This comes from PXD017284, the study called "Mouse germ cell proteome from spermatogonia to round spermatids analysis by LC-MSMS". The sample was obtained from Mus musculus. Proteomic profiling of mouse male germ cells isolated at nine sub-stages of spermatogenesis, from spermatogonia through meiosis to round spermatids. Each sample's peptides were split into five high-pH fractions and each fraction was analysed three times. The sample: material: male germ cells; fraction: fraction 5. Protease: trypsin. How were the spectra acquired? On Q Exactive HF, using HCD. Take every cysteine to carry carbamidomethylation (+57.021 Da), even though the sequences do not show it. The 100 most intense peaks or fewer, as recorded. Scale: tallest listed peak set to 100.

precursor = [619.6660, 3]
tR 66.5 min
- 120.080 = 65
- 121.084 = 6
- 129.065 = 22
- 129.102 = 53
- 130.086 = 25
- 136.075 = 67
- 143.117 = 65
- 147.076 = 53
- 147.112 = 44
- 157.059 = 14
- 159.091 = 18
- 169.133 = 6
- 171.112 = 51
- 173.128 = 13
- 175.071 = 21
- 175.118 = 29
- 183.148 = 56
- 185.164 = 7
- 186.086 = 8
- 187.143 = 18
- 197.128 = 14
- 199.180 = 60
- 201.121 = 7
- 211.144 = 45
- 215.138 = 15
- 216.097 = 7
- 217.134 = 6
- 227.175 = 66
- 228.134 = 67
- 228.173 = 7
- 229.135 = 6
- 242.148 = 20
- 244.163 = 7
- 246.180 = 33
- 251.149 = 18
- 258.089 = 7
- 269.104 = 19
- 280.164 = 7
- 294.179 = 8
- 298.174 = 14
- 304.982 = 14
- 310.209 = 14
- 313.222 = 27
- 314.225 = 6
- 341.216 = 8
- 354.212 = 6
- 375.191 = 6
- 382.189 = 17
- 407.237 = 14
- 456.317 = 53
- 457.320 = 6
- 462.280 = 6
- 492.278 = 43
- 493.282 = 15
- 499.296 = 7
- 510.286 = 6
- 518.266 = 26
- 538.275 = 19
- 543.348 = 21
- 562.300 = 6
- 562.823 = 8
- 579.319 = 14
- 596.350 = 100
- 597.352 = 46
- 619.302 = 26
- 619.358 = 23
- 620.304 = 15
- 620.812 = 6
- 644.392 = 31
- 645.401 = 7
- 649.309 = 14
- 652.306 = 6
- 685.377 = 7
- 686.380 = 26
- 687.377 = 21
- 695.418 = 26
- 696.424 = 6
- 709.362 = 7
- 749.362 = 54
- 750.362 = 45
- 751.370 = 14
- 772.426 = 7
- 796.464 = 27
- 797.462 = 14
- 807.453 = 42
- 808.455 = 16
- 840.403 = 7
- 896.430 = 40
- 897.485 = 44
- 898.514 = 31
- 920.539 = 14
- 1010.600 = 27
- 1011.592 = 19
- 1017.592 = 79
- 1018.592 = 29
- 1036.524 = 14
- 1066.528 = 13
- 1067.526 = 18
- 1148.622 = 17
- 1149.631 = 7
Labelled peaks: y1 +K (147.11), y2 +V (246.18), y4 +PI (456.32), y5 +S (543.35), y6 +T (644.39), y7 +Y (807.45), y8 +L (920.54), y9 +P (1017.59), y10 +M (1148.62), b2 +SS (175.07), b7 (709.36), b8 +M (840.40), y1-H2O (129.10), y1-NH3 (130.09), b2-H2O (157.06), b12-NH3^2 (649.31), a2 (147.08), int(SPI-H2O) (280.16), int(SPI) (298.17), int(PIV) (310.21), int(LHM) (382.19), int(GVLH) (407.24), Imm-Y (136.08), y4 13C (457.32), y6 13C (645.40), y7 13C (808.46), y9 13C (1018.59), y10 13C (1149.63)
Match: SSQGVLHMPLYTSPIVK - confident
Formula: C84H137N21O24S; Calculated monoisotopic mass: 1855.9866 Da; Precursor mass error: -5.6 ppm; Explained intensity: 31%; Bond coverage: 10 of 16; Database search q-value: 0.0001; Protein: Hormone-sensitive lipase (Lipe, P54310); Species: Mus musculus; Order not fixed by the main ion series: Q3-H7, P14-I15